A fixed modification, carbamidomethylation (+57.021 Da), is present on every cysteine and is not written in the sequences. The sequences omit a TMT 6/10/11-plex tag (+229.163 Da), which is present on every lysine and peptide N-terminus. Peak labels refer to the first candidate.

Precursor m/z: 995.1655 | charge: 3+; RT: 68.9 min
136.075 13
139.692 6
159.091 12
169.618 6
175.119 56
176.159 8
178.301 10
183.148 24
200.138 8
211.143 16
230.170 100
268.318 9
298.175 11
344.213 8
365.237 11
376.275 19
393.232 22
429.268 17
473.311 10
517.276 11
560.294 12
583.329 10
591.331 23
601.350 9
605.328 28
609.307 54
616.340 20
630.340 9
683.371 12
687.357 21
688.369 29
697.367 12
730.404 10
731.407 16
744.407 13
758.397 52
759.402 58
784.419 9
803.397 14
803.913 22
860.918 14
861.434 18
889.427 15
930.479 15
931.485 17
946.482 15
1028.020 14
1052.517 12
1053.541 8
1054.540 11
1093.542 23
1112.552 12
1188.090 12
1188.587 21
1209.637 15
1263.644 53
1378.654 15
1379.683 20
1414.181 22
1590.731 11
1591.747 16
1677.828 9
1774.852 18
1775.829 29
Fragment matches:
y1 +R	175.119
y4 +NLD	517.276
y5 +V	616.340
y6 +Q	744.407
y7 +W	930.479
y8 +Y	1093.542
y10 +GI	1263.644
y11 +D	1378.654
y13 +PD	1590.731
y15 +PS	1774.852
y18++ +NKE	1188.090
b1 +Y	393.232
b3 +TD	609.307
b6 +NKE	1209.637
b6++	605.328
b8++ +PS	697.367
b10++ +PD	803.397
b11++ +D	860.918
b12++ +G	889.427
b8-H2O++	688.369
a1	365.237
int. NKE	601.350
Y immonium	136.075
W immonium	159.091
intact tag	230.170
y7 M+1	931.485
y18++ M+1	1188.587
y13 M+1	1591.747
Putative IDs:
* YTDNKEPSPDDGIYWQVNLDR (0.99)
Elemental formula: C127[13C]8H201N31[15N]2O43
Monoisotopic mass: 2982.4765 Da
Mass error: -0.6 ppm
Explained intensity: 53%
Backbone bonds with an ion: 13 of 20
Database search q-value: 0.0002
Protein: DNA-directed RNA polymerase III subunit RPC3 (Polr3c, Q9D483)
Position in protein: 220-240
Taxon: Mus musculus
Residues the ladder does not order: T2-D3, N4-E6, P7-S8, P9-D10, N18-D20

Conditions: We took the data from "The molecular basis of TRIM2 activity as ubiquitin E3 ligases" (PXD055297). Species listed for the study: Homo sapiens and Mus musculus. Recorded for this sample: method: TMT isobaric labelling, high pH reversed-phase fractionation, nanoLC-MS/MS DDA; fraction: fraction 10. Digestion was done with trypsin. Fragmented by HCD.